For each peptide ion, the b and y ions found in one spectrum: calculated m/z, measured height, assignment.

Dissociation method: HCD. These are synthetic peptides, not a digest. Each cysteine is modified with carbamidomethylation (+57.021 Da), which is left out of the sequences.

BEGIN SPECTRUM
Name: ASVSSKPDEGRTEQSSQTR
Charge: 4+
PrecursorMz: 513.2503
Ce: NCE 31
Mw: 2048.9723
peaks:
159.076 16 b2
175.119 1 y1
497.566 6 y13+++
540.264 10 y14+++
569.275 10 y15+++
575.284 10 y10++
578.289 2 y5
592.278 6 b17+++
598.286 100 y16+++
625.961 2 b18+++
631.308 68 y17+++
639.805 11 y11++
660.319 39 y18+++
697.319 4 y12++
736.852 2 b14++
745.845 86 y13++
809.893 4 y14++
853.409 3 y15++
896.925 6 y16++
END SPECTRUM

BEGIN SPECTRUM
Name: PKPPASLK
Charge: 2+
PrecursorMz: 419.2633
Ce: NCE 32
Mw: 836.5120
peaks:
147.113 9 y1
226.155 19 b2
306.689 17 y6++
347.229 2 y3
418.266 3 y4
515.319 16 y5
612.372 100 y6
740.466 4 y7
END SPECTRUM

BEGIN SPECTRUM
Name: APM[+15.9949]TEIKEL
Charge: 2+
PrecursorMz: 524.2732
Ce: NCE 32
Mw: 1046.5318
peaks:
132.102 9 y1
169.097 11 b2
261.145 4 y2
316.133 3 b3
389.239 24 y3
417.180 3 b4
440.228 14 y7++
458.726 5 b8++
488.755 100 y8++
502.324 14 y4
546.223 11 b5
631.366 6 y5
659.307 9 b6
732.414 18 y6
787.402 2 b7
879.449 25 y7
976.502 3 y8
END SPECTRUM

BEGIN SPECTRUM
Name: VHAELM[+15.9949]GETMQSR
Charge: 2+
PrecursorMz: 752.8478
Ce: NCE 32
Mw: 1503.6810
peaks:
237.135 100 b2
308.172 38 b3
437.214 24 b4
622.298 17 y5
703.314 69 y12++
808.362 24 y7
955.397 17 y8
1197.524 35 y10
1268.561 50 y11
END SPECTRUM

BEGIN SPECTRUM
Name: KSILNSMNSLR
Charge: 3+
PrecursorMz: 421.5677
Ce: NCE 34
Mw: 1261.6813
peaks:
175.119 84 y1
216.134 3 b2
288.203 20 y2
322.192 6 b6++
329.218 11 b3
375.235 27 y3
442.302 12 b4
489.278 100 y4
556.345 7 b5
620.318 11 y5
643.377 13 b6
707.350 5 y6
774.418 1 b7
821.393 1 y7
END SPECTRUM

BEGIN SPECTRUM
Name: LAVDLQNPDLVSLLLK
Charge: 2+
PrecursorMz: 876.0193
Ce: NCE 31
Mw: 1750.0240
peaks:
147.113 6 y1
185.128 29 b2
260.197 9 y2
284.197 7 b3
373.281 7 y3
399.224 35 b4
512.308 10 b5
573.397 18 y5
640.366 13 b6
672.465 7 y6
754.409 13 b7
785.549 7 y7
819.477 3 y15++
900.576 7 y8
997.629 100 y9
1111.672 57 y10
1239.731 31 y11
1352.815 11 y12
1467.842 20 y13
END SPECTRUM

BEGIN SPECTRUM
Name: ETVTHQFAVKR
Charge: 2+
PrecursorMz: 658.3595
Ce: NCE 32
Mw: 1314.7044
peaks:
175.119 57 y1
231.098 21 b2
303.214 15 y2
330.166 6 b3
374.727 2 y6++
402.282 11 y3
431.214 7 b4
443.256 61 y7++
473.319 25 y4
493.780 60 y8++
543.314 35 y9++
568.273 11 b5
593.838 22 y10++
620.388 60 y5
696.331 12 b6
748.446 100 y6
843.400 6 b7
885.505 73 y7
914.437 6 b8
986.553 55 y8
1013.505 5 b9
1085.621 13 y9
1141.600 3 b10
END SPECTRUM

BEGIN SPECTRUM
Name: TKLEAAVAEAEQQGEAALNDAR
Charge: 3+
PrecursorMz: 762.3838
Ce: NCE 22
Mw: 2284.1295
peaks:
175.119 10 y1
230.150 13 b2
246.156 26 y2
343.234 4 b3
357.213 1 b7++
361.183 17 y3
365.696 4 y7++
392.732 2 b8++
430.217 3 y8++
457.253 10 b9++
458.728 6 y9++
472.277 11 b4
475.226 73 y4
492.772 11 b10++
522.757 27 y10++
543.314 14 b5
557.293 16 b11++
586.786 27 y11++
588.310 75 y5
614.351 23 b6
621.322 27 b12++
651.308 9 y12++
659.347 88 y6
685.352 50 b13++
686.826 15 y13++
713.419 61 b7
713.862 19 b14++
730.384 91 y7
751.348 15 y14++
778.384 43 b15++
784.456 24 b8
786.866 27 y15++
813.902 28 b16++
836.400 8 y16++
849.421 20 b17++
859.427 25 y8
871.919 2 y17++
905.963 8 b18++
907.437 2 y18++
913.499 26 b9
916.448 100 y9
962.984 3 b19++
984.536 17 b10
1020.498 4 b20++
1028.501 5 y20++
1044.507 29 y10
1113.579 21 b11
1172.565 8 y11
1241.637 13 b12
1301.608 3 y12
1369.696 3 b13
1372.645 2 y13
END SPECTRUM

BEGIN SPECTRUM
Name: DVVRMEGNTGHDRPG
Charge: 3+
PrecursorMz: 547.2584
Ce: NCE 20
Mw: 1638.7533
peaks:
173.092 25 y2
215.103 34 b2
291.143 74 y5++
319.654 66 y6++
329.193 24 y3
370.178 51 y7++
444.220 91 y4
455.710 80 y9++
501.737 69 b9++
530.248 45 b10++
581.279 84 y5
598.777 65 b11++
638.300 100 y6
656.291 38 b12++
713.336 65 y13++
730.355 56 b6
734.341 71 b13++
901.420 45 b8
1002.467 25 b9
1059.489 34 b10
END SPECTRUM

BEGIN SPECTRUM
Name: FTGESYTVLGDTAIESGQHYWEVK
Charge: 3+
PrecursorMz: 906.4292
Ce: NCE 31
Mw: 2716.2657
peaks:
147.113 29 y1
246.181 52 y2
249.123 72 b2
306.145 13 b3
375.224 20 y3
435.187 26 b4
522.219 8 b5
523.756 4 y8++
561.303 38 y4
567.272 10 y9++
631.794 11 y10++
685.283 11 b6
688.336 17 y11++
723.854 12 y12++
724.366 40 y5
774.378 21 y13++
786.330 6 b7
831.892 9 y14++
860.402 70 y15++
861.425 55 y6
885.399 7 b8
916.944 74 y16++
966.479 29 y17++
997.461 5 b19++
1017.002 32 y18++
1046.505 30 y8
1098.534 16 y19++
1133.537 100 y9
1142.050 19 y20++
1235.082 18 y22++
1262.580 65 y10
1375.664 32 y11
1446.701 20 y12
1547.749 13 y13
1662.776 5 y14
1719.797 24 y15
1832.881 10 y16
END SPECTRUM

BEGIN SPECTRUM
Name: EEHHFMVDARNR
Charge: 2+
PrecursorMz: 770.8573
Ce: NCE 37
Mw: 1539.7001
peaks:
175.119 54 y1
289.162 21 y2
396.151 100 b3
516.300 60 y4
533.210 35 b4
573.285 55 y9++
641.815 46 y10++
680.279 19 b5
861.436 21 y7
1008.504 33 y8
END SPECTRUM

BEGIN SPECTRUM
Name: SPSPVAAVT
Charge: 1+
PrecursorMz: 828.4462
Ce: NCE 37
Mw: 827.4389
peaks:
185.092 100 b2
219.134 13 y2
272.124 52 b3
369.177 36 b4
468.245 28 b5
539.282 21 b6
557.329 8 y6
610.320 19 b7
709.388 4 b8
END SPECTRUM

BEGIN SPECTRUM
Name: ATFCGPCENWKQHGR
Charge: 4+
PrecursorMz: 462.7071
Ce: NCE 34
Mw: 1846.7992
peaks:
173.092 51 b2
175.119 82 y1
232.140 31 y2
313.180 16 y5++
369.199 61 y3
406.220 22 y6++
437.872 46 y10+++
456.879 16 y11+++
497.258 71 y4
527.763 43 y8++
607.778 69 y9++
625.353 60 y5
656.304 67 y10++
684.815 100 y11++
764.830 24 y12++
811.432 28 y6
925.475 15 y7
1054.518 14 y8
END SPECTRUM

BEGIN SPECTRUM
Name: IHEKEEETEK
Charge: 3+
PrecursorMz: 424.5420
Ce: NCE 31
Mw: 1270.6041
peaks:
147.113 64 y1
251.150 58 b2
276.155 22 y2
377.203 45 y3
380.193 8 b3
506.246 37 y4
511.238 10 y8++
579.767 100 y9++
635.288 38 y5
764.331 51 y6
892.426 20 y7
1021.468 12 y8
END SPECTRUM